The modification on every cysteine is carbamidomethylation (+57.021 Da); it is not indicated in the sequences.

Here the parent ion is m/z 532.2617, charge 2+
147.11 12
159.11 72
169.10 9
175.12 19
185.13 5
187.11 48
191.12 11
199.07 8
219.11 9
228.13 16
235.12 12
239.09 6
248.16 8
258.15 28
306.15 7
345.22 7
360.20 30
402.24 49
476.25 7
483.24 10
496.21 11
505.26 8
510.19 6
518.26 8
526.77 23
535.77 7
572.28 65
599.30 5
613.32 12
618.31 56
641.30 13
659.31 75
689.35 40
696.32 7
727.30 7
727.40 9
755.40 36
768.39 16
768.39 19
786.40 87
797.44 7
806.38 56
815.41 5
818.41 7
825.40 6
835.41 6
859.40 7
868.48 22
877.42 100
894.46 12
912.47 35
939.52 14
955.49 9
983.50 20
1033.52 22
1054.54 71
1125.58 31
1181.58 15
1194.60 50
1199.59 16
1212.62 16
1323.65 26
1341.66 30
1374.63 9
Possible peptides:
- SVAFSPDGQR 99%
Monoisotopic mass: 1062.5094 Da | Error: -0.5 ppm | Matched intensity: 36% | Cleavages seen: 6 of 9 | Peptide ends: one end was not made by the enzyme | Stretches of unproven order: S1-V2, P6-D7, G8-Q9
Peak identities: 159.11 (a2) | 169.10 (b2-H2O) | 175.12 (y1) | 187.11 (b2) | 258.15 (b3) | 306.15 (int AFS) | 360.20 (y3) | 572.28 (y5) | 641.30 (y6-H2O) | 659.31 (y6) | 806.38 (y7) | 859.40 (y8-H2O) | 877.42 (y8)

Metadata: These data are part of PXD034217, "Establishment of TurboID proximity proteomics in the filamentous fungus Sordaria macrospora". Sample origin: Sordaria macrospora. Conditions of this sample: material: mycelium; medium: Sordaria Westergaard's medium with 50 nM biotin and 40 mg/L arginine; time: 4 days growth; treatment: biotin boost 10 µM, 30 min; extract: biotin affinity purification (Strep-Tactin). Protein digestion was performed with trypsin. MS used: Q Exactive HF. Multiply charged fragments may be listed at their singly charged m/z, since the data were charge-deconvoluted.